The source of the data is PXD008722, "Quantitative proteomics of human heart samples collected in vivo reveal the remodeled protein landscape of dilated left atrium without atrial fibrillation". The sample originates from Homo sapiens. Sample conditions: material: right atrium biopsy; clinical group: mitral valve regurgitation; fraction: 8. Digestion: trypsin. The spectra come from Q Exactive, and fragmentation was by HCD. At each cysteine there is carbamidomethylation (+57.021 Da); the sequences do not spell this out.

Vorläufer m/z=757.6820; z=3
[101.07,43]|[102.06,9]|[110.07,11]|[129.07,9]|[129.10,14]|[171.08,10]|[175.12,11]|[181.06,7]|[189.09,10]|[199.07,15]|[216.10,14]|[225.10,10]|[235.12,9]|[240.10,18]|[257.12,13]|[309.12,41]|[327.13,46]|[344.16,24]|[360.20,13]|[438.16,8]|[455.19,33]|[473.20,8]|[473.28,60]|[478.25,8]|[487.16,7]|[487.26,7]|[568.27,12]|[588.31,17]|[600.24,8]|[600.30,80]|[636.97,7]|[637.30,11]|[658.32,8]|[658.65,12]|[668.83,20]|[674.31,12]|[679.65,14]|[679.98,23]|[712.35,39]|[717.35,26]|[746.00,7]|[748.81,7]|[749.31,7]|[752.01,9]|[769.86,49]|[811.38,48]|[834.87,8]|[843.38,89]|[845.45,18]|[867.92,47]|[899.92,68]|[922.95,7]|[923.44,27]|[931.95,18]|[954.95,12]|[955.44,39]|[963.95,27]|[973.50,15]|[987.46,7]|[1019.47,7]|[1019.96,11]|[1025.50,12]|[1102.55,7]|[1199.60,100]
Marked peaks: 175.12 = y1, 360.20 = y3, 473.28 = y4, 588.31 = y5, 717.35 = y6, 845.45 = y7, 973.50 = y8, 487.26 = y8^2, 1102.55 = y9, 1199.60 = y10, 600.30 = y10^2, 668.83 = y11^2, 712.35 = y12^2, 769.86 = y13^2, 843.38 = y14^2, 899.92 = y15^2, 963.95 = y16^2, 473.20 = b4, 478.25 = y8-H2O^2, 811.38 = y14-CH4SO^2, 834.87 = y14-NH3^2, 867.92 = y15-CH4SO^2, 931.95 = y16-CH4SO^2, 954.95 = y16-H2O^2, 955.44 = y16-NH3^2, 1019.47 = y17-NH3^2, 199.07 = b2-H2O, 327.13 = b3-H2O, 455.19 = b4-H2O, 568.27 = b5-H2O, 102.06 = a1, 189.09 = a2, 752.01 = p-NH3^3, 216.10 = internal-SQ, 225.10 = internal-SH, 235.12 = internal-HP, 257.12 = internal-QQ, 344.16 = internal-SQQ, 487.16 = internal-M(ox)DSH, 101.07 = imm(Q), 110.07 = imm(H)
What it could be:
* ESQQLM(ox)DSHPEQKEDIGQR - 99%
PTMs: oxidation on M6
Mass error: +0.4 ppm
Backbone bonds with an ion: 15 of 18
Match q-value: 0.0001
From protein: Spectrin beta chain, erythrocytic (SPTB, P11277)
Position in protein: 1017-1035
Organism: Homo sapiens